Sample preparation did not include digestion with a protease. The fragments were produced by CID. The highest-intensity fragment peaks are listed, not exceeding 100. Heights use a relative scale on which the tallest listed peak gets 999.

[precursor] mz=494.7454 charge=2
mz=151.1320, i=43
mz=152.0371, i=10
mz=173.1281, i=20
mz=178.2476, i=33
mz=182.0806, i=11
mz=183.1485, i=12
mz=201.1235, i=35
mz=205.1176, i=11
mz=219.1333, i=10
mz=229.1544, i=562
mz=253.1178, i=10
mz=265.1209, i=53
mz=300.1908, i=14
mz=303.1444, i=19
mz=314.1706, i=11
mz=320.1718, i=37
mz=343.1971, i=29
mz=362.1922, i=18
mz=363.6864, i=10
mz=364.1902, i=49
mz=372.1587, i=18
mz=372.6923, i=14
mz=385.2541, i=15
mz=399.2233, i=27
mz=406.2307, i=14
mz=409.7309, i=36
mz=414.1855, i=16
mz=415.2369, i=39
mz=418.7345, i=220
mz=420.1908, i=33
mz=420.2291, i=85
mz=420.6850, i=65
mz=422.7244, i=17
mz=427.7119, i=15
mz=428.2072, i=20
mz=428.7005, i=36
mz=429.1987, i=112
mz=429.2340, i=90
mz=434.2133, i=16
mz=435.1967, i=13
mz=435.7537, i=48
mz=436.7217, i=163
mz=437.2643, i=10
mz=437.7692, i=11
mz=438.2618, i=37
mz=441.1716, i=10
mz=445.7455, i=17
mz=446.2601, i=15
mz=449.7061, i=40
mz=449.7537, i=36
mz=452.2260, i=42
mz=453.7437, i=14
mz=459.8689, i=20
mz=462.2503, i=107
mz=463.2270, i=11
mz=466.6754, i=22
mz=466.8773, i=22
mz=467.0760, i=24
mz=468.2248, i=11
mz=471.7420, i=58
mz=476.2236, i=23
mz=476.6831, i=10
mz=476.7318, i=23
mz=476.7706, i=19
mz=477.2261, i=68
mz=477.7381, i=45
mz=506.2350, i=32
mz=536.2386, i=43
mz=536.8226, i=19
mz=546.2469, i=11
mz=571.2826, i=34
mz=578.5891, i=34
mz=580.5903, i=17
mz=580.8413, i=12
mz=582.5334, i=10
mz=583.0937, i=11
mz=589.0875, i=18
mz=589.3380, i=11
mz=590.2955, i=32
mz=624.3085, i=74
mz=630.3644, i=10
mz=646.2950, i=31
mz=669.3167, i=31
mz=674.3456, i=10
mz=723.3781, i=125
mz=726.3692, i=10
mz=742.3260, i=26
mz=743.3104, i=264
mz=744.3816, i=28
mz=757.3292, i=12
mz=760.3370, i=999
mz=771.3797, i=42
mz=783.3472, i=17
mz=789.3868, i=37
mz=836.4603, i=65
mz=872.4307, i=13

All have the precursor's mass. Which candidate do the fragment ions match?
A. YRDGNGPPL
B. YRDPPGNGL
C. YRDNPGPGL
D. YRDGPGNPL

D fits best.

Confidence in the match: almost certain, 99%
Annotation: 760.3370 b7, 229.1544 y2, 743.3104 b7-NH3, 429.1987 b8++, 420.6850 b8-NH3++, 320.1718 b2, 420.1908 b8-H2O++, 669.3167 y7, 646.2950 b6, 343.1971 y3, 742.3260 b7-H2O, 303.1444 b2-NH3, 372.1587 b7-NH3++, 435.1967 b3